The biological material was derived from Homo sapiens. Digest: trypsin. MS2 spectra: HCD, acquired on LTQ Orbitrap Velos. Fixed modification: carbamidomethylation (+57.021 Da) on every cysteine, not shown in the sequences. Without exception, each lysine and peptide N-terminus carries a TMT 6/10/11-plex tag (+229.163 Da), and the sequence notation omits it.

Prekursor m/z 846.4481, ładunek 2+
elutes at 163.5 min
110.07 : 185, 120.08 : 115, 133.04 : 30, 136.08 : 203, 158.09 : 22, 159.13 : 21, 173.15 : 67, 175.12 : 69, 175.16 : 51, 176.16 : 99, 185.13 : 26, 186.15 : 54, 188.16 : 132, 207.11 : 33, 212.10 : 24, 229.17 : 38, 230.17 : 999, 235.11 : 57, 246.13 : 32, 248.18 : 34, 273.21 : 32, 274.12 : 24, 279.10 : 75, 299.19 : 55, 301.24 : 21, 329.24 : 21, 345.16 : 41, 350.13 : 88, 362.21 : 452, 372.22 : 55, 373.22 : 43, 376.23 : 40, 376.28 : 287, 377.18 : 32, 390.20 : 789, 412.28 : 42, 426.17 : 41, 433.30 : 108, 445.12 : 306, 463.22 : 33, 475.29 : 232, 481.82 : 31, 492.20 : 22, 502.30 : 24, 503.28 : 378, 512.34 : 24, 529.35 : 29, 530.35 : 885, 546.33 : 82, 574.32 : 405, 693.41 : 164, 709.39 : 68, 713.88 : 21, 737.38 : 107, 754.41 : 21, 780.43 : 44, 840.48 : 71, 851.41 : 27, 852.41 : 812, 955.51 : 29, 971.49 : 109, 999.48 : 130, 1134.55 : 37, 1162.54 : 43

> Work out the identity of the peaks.
y1 = 376.28 | y2 = 433.30 | y3 = 530.35 | y4 = 693.41 | y5 = 840.48 | y6 = 955.51 | b1 = 390.20 | b2 = 503.28 | b3 = 574.32 | b4 = 737.38 | b5 = 852.41 | b6 = 999.48 | b7 = 1162.54 | y3-H2O = 512.34 | a1 = 362.21 | a2 = 475.29 | a3 = 546.33 | a4 = 709.39 | a6 = 971.49 | a7 = 1134.55 | int. LA = 185.13 | int. AY-CO = 207.11 | int. AY = 235.11 | int. YD = 279.10 | int. AYD = 350.13 | int. YDF = 426.17 | int. LAYD = 463.22 | F immonium = 120.08 | C(cam) immonium = 133.04 | Y immonium = 136.08 | tag ion = 230.17

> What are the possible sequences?
CLAYDFYPGK
Match probability: 99%

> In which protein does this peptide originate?
Zinc-alpha-2-glycoprotein (AZGP1, P25311), residues 225 to 234.

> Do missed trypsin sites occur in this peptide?
There are none.

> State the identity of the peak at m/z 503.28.
Ion: b2. m/z: 503.28. Corresponds to the first 2 residues (CL), charge 1+.

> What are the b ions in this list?
b1, b2, b3, b4, b5, b6 and b7.